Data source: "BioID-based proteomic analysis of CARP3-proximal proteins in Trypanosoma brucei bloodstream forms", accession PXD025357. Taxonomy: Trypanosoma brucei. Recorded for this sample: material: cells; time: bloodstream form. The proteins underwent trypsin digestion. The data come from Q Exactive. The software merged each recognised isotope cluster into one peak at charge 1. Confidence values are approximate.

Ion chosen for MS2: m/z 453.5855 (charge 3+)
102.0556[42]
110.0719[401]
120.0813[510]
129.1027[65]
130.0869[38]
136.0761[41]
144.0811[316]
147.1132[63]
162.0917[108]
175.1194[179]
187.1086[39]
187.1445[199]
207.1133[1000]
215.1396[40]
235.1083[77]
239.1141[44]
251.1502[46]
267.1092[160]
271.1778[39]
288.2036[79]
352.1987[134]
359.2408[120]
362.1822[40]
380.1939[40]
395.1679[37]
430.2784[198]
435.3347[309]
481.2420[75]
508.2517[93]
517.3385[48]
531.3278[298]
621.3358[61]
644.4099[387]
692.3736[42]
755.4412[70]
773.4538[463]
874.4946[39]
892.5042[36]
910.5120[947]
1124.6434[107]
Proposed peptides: {"SFTIHELTAALR": "almost certain"}
Mods: none; Elemental formula: C61H99N17O18; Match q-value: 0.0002; Neutral mass: 1357.735 Da; Order taken from the database: S1-F2, T3-I4
Fragment assignments: y1 = 175.1194, y2 = 288.2036, y3 = 359.2408, y4 = 430.2784, y5 = 531.3278, y6 = 644.4099, y7 = 773.4538, y8 = 910.5120, y10 = 1124.6434, b2 = 235.1083, y2-NH3 = 271.1778, y7-H2O = 755.4412, y8-H2O = 892.5042, a2 = 207.1133, int(TI-CO) = 187.1445, int(TI) = 215.1396, int(HE-CO) = 239.1141, int(IH) = 251.1502, int(HE) = 267.1092, int(TIH) = 352.1987, int(IHE-H2O) = 362.1822, int(IHE) = 380.1939, int(TIHE) = 481.2420, immonium E = 102.0556, immonium H = 110.0719, immonium F = 120.0813